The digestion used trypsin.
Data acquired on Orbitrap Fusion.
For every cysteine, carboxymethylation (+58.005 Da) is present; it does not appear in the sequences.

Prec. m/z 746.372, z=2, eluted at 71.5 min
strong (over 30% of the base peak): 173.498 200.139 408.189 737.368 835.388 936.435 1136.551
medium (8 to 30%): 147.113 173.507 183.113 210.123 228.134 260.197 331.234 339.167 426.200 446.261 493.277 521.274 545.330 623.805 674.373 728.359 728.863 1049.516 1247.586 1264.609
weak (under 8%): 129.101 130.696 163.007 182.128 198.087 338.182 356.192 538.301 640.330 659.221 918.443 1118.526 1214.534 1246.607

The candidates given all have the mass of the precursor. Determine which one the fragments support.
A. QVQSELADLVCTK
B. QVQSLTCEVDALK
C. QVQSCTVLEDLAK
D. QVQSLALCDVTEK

B
b and y ions that find a matching peak: 6 for A, 13 for B, 8 for C and 7 for D.

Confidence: almost certain
Ion assignments: 737.37 precursor-18(2+) | 936.44 y(8) | 1136.55 y(10) | 200.14 a(2) | 835.39 y(7) | 1264.61 y(11) | 339.17 b(3)-17 | 1247.59 y(11)-17 | 1049.52 y(9) | 228.13 b(2) | 426.20 b(4)-17 | 623.81 y(11)-18(2+) | 210.12 b(2)-18 | 545.33 y(5) | 331.23 y(3) | 446.26 y(4) | 147.11 y(1) | 674.37 y(6) | 260.20 y(2) | 640.33 b(6)-17 | 338.18 b(3)-18 | 538.30 b(5)-18 | 1246.61 y(11)-18 | 356.19 b(3) | 1214.53 b(11)-18 | 129.10 y(1)-18